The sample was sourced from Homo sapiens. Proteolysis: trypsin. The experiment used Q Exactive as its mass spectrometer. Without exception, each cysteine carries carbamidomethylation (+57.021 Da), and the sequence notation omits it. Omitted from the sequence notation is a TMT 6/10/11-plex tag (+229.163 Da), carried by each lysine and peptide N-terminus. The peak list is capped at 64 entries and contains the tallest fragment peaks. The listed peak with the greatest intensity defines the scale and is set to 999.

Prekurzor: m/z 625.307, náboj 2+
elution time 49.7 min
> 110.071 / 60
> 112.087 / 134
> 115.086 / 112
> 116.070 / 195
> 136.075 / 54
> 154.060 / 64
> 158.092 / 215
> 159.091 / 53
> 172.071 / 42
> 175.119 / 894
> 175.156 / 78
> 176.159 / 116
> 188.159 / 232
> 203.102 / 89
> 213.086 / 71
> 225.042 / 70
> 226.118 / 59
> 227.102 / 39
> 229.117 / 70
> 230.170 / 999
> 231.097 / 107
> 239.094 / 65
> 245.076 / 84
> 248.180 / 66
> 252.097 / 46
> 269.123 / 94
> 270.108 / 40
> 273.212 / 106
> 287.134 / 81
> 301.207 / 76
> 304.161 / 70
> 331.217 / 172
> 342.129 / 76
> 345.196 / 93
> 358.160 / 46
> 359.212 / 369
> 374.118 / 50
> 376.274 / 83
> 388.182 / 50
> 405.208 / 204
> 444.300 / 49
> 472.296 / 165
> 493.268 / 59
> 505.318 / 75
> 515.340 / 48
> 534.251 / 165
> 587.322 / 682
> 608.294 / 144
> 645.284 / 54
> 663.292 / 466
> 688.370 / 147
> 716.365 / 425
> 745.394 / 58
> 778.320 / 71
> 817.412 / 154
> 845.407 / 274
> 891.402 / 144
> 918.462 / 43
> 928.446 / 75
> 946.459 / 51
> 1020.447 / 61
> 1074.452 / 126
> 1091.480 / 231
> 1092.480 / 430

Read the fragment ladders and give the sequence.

A precursor at m/z 625.307 with charge 2+ means a neutral mass of 1248.599 Da.

From a start of water plus a proton (19.018), the y ions read from the C-terminal end:
y1 175.119: +156.101 = R
y2 304.161: +129.042 = E
y3 405.208: +101.047 = T
y4 534.251: +129.043 = E
y5 663.292: +129.041 = E
y6 778.320: +115.028 = D
y7 891.402: +113.082 = L/I
From: last y ion; to: whole peptide (MH+); difference: 358.20 = E with the terminal +229.16

b ions, from the N-terminus, starting at a proton (1.007):
b1 359.212: +358.205 = E with the terminal +229.16
b2 472.296: +113.084 = L/I
b3 587.322: +115.026 = D
b4 716.365: +129.043 = E
b5 845.407: +129.042 = E
b6 946.459: +101.052 = T
From the last b ion up to MH+ less water: 285.14 = possibly E + R, or V + W

The matched peptide reads ELDEETER and has a calculated mass of 1248.604 Da. The masses do not tell L from I, so that choice is not read from the ladders.

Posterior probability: 99%
Annotated peaks:
175.119 y_1
304.161 y_2
405.208 y_3
534.251 y_4
663.292 y_5
778.320 y_6
891.402 y_7
359.212 b_1
472.296 b_2
587.322 b_3
716.365 b_4
845.407 b_5
946.459 b_6
158.092 y_1-NH3
287.134 y_2-NH3
388.182 y_3-NH3
645.284 y_5-H2O
928.446 b_6-H2O
331.217 a_1
444.300 a_2
688.370 a_4
817.412 a_5
918.462 a_6
203.102 internal-ET-CO
213.086 internal-ET-H2O
229.117 internal-LD
231.097 internal-ET
245.076 internal-DE
358.160 internal-LDE
374.118 internal-DEE
112.087 immonium R-NH3
230.170 intact tag